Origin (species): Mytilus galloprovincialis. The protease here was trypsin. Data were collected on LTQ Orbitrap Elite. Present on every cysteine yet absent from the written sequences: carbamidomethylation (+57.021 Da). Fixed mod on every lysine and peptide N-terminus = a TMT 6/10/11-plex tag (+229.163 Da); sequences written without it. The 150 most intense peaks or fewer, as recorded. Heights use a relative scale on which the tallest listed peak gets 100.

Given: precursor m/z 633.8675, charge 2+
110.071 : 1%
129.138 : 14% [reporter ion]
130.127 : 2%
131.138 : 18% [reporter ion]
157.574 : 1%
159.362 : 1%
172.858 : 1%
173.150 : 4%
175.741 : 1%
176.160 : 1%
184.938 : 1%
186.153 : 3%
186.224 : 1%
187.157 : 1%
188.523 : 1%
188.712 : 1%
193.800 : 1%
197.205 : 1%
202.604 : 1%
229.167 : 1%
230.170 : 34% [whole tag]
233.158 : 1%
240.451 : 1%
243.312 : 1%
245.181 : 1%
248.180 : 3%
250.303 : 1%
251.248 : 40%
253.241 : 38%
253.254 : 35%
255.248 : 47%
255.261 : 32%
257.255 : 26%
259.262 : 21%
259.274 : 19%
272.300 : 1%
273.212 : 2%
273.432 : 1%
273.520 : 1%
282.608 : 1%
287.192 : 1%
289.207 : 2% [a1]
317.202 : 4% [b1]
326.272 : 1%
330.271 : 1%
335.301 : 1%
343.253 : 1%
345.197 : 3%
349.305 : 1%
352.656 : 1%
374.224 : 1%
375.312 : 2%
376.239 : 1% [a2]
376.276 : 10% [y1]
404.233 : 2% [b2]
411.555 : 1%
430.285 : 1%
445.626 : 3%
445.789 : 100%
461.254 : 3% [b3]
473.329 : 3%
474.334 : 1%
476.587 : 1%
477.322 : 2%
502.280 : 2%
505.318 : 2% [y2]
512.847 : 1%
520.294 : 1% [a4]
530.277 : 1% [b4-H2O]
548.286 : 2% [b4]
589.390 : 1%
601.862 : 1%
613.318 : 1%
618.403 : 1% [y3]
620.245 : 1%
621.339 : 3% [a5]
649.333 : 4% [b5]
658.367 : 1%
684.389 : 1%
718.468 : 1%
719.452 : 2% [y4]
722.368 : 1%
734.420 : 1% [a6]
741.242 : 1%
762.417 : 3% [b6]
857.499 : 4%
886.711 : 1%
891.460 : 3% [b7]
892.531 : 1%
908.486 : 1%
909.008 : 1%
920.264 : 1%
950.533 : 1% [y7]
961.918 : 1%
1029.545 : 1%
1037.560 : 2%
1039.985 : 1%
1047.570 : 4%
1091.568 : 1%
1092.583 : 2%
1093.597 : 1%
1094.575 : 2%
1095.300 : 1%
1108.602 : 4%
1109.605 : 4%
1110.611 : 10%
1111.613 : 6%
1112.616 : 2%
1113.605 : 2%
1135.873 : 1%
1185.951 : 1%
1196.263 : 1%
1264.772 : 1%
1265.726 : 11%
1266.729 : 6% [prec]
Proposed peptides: {"SSGSTLEK": "90%"}
Modified residues: only the fixed ones; Chemical formula: C48[13C]8H97N11[15N]2O19; Monoisotopic mass: 1265.7233 Da; Precursor error: -2.2 ppm; Explained intensity: 20%; Bond coverage: 7 of 7; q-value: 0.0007; Organism: Mytilus galloprovincialis; Observed mass: 1265.720 Da